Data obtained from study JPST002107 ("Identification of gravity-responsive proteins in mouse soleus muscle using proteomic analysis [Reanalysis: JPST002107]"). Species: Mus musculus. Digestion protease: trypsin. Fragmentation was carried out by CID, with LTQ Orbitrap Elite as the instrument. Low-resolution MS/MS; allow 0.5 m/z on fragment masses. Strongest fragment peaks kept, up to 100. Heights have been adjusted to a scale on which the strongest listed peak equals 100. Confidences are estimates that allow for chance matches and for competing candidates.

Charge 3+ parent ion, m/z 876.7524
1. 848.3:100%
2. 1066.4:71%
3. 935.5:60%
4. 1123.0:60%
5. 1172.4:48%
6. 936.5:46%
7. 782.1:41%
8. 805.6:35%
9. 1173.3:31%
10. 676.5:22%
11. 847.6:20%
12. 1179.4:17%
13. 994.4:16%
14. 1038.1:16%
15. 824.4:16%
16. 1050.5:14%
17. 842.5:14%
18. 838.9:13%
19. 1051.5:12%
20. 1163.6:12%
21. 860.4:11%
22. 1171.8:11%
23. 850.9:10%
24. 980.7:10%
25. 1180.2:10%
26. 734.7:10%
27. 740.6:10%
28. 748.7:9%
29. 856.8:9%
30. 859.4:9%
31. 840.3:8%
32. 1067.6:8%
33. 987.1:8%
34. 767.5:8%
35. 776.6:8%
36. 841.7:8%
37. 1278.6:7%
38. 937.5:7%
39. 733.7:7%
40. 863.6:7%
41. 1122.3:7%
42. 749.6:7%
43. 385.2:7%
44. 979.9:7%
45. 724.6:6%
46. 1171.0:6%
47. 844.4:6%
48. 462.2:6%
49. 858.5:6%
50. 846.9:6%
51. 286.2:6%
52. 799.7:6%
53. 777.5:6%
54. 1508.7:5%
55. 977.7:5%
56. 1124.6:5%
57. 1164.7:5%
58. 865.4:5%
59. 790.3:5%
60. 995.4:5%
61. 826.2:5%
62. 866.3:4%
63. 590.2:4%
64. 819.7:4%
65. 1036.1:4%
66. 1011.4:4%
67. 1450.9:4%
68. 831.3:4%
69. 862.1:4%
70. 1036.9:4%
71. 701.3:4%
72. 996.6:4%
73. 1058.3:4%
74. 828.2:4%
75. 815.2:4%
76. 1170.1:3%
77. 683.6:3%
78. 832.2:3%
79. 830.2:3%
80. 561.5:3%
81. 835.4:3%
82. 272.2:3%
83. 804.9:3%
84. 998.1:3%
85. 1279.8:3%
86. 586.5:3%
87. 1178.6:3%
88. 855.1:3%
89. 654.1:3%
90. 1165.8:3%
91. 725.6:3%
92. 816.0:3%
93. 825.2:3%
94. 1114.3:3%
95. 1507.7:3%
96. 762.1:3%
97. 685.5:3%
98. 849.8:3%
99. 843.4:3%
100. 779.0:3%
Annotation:
- y2, 272.2
- b2, 286.2
- b3, 385.2
- y13(2+) or y20(3+), 748.7
- y21(3+), 782.1
- y15(2+), 858.5
- y17(2+), 979.9
- b17(2+), 987.1
- y19(2+), 1066.4
- y20(2+), 1123.0
- y21(2+), 1172.4
- b21(2+), 1179.4
Candidate: WVVIGDENYGEGSSREH[+57.0215]AALEPR (prob. 0.35); or WVVIGDENYGE[+57.0215]GSSREHAALEPR (prob. 0.10); or WVVIGDENYGEGSSRE[+57.0215]HAALEPR (prob. 0.05); or something unlisted (prob. 0.50)